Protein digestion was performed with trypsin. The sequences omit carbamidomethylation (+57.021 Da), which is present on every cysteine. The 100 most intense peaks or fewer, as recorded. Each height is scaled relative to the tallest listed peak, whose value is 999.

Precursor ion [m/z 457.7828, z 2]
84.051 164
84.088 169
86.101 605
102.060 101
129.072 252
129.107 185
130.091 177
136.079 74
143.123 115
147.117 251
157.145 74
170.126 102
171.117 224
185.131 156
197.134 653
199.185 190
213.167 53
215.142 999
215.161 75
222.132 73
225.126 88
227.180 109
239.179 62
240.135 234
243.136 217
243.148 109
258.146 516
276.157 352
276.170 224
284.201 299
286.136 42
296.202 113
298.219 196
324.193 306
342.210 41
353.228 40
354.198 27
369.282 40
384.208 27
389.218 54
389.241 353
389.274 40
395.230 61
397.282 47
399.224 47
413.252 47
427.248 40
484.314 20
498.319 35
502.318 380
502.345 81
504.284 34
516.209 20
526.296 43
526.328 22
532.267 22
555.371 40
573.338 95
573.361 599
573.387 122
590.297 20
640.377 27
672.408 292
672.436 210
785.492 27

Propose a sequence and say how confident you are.
EIVALLEK, near certain, 99%

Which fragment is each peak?
a1 102.060, y1-NH3 130.091, y1 147.117, internal VA 171.117, internal AL 185.131, internal LL-CO 199.185, a2 215.142, b2-H2O 225.126, internal LL 227.180, b2 243.136, y4-NH3++ 243.148, y2-H2O 258.146, y2 276.157, internal IVA 284.201, internal ALL 298.219, b3-H2O 324.193, b3 342.210, y3 389.241, b4-H2O 395.230, internal IVAL 397.282, b4 413.252, y4-H2O 484.314, y4 502.318, b5 526.328, y5-H2O 555.371, y5 573.361, y6 672.436, y7 785.492

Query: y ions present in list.
y1, y2, y3, y4, y5, y6 and y7.

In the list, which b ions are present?
b2, b3, b4 and b5.

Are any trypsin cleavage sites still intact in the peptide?
No.